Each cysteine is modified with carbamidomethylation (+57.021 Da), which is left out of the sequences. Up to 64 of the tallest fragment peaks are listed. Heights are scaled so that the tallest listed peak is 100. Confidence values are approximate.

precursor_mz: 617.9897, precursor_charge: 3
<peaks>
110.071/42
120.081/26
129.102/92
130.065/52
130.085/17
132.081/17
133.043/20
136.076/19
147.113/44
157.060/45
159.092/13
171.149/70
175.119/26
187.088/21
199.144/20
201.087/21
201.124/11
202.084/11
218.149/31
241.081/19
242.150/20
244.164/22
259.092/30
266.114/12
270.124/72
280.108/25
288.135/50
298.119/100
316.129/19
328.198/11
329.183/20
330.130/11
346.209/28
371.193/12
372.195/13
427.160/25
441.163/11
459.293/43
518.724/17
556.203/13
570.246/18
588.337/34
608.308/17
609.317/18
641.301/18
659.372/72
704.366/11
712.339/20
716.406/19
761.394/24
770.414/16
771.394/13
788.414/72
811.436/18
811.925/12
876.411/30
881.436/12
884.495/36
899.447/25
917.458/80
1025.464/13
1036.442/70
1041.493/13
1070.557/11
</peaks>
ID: (pyro)-QTAASAGLVDAPAPSAASRK [fairly high]
Mods: cyclisation to pyroglutamate on the N-terminus; Molecular formula: C78H130N24O28; Calculated monoisotopic mass: 1850.9486 Da; Mass error: -0.7 ppm; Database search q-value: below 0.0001; Protein's organism: Mus musculus; Neutral mass: 1850.947 Da; Stretches of unproven order: Q1-G7, L8-V9, D10-A11, P12-A13, P14-R19
Interpreted peaks: 147.113 (y1), 716.406 (y7), 884.495 (y9), 1070.557 (y11), 570.246 (b7), 129.102 (y1-H2O), 130.085 (y1-NH3), 770.414 (y8-NH3), 811.436 (y18-H2O(2+)), 811.925 (y18-NH3(2+)), 266.114 (b3-H2O)
Probably co-isolated: EWEEAELQAK, charge 2, m/z 616.79; its peaks: 218.149 (y2), 316.129 (b2), 346.209 (y3), 459.293 (y4), 588.337 (y5), 659.372 (y6), 788.414 (y7), 917.458 (y8)

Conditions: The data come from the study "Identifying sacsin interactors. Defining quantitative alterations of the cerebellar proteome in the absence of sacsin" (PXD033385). Species listed for the study: Homo sapiens and Mus musculus. Experimental condition: strain: C57BL/6; material: cerebellum; genotype: Sacs knockout; extract: whole tissue lysate (8 M urea); method: Orbitrap Exploris 480. Proteolytic enzyme: trypsin. The experiment used HCD for fragmentation.